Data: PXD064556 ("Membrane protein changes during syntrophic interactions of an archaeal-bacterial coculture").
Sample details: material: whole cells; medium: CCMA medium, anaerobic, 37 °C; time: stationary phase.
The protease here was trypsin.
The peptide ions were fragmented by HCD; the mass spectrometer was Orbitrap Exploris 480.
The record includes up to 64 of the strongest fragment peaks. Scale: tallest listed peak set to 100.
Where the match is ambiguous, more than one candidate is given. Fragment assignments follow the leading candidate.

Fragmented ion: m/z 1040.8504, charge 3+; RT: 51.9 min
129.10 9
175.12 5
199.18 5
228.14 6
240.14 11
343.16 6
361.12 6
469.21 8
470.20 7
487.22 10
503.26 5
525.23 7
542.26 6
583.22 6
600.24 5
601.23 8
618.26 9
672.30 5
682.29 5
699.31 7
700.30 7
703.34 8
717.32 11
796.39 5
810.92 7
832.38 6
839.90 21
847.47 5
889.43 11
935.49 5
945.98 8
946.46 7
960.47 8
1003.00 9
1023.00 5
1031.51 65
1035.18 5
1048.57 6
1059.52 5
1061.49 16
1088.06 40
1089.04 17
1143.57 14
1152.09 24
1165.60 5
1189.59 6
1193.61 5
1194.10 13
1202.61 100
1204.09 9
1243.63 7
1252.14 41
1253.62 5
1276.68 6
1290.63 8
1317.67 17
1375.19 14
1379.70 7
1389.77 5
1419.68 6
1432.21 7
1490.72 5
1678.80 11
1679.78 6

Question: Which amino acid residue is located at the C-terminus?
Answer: R (arginine).

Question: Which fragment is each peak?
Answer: y1 +R 175.12; y4 +EQA 503.26; y6 +AE 703.34; y7 +E 832.38; y9 +TQ 1061.49; y10 +K 1189.59; y11 +T 1290.63; y12 +E 1419.68; y13 +A 1490.72; y14^2 +T 796.39; y15 +S 1678.80; y15^2 839.90; y16^2 +V 889.43; y17^2 +L 945.98; y18^2 +N 1003.00; y19^2 +G 1031.51; y20^2 +L 1088.06; y21^2 +Q 1152.09; y22^2 +T 1202.61; y23^2 +V 1252.14; y24^2 +M 1317.67; y25^2 +D 1375.19; y26^2 +N 1432.21; b5 487.22; b6 +M 618.26; b7 +V 717.32; b10 +TQL 1059.52; y19-NH3^2 1023.00; y21-NH3^2 1143.57; y22-H2O^2 1193.61; y22-NH3^2 1194.10; y23-NH3^2 1243.63; b3-H2O 240.14; b5-H2O 469.21; b5-NH3 470.20; b6-H2O 600.24; b6-NH3 601.23; b7-H2O 699.31; b7-NH3 700.30; parent-NH3^3 1035.18; int. LN 228.14; int. NDM 361.12

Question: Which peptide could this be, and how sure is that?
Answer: GSLNDMVTQLGNLVSTAETKTQEAEEQAR - confident
Looks chimeric with: IIFSKDVSEETQKDIIEVLENGDIFLK, 3+, precursor 1041.56. Ions: y8 935.49; y9 1048.57; y11 1276.68; y12 1389.77